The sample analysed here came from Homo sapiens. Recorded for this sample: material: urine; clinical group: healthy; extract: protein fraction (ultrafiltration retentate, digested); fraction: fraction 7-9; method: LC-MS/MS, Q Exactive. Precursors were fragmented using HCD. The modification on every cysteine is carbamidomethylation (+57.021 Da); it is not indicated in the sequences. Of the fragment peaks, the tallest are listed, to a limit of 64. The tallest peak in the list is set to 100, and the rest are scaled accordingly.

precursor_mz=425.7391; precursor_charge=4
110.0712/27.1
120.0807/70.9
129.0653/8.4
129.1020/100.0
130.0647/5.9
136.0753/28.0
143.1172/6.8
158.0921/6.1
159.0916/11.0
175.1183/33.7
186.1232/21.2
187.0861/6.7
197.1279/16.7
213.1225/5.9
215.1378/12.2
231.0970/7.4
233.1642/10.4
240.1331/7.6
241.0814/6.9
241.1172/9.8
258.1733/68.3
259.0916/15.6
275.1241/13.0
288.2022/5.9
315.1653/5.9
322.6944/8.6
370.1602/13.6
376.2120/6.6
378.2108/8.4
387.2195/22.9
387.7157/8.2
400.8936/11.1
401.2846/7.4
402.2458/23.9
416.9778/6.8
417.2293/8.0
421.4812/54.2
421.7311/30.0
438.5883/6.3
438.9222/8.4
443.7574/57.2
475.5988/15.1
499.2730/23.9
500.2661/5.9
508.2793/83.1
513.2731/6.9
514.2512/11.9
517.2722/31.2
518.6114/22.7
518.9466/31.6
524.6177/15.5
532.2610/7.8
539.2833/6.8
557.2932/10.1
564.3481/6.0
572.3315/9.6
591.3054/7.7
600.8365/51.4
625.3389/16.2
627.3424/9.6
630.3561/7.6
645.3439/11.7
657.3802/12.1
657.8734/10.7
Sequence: KEEIGKELEELRAR - 99%
Elemental formula: C72H126N22O25
Monoisotopic mass: 1698.9264 Da
Precursor error: +0.5 ppm
Intensity explained: 51%
Protein match: Apolipoprotein A-IV (APOA4, P06727)
Position in protein: 99-112
Taxon: Homo sapiens
Measured neutral mass: 1698.927 Da
Labelled peaks: 508.2793: y8²⁺, 258.1733: y4²⁺, 443.7574: y7²⁺, 421.4812: parent-NH3⁴⁺, 600.8365: y10²⁺, 175.1183: y1, 421.7311: parent-NH3⁴⁺+i, 499.2730: y8-H2O²⁺, 387.2195: y6²⁺, 186.1232: int GK, 259.0916: int EE, 524.6177: y13³⁺, 370.1602: b3-NH3, 657.3802: y11²⁺, 400.8936: y10³⁺, 557.2932: b5, 241.1172: b2-NH3, 572.3315: y9²⁺, 322.6944: y5²⁺, 438.9222: y11³⁺+i, 378.2108: y6-H2O²⁺, 240.1331: b2-H2O, 231.0970: int EE-CO, 241.0814: int EE-H2O, 539.2833: b5-H2O, 438.5883: y11³⁺, 158.0921: y1-NH3, 315.1653: int GKE, 500.2661: b4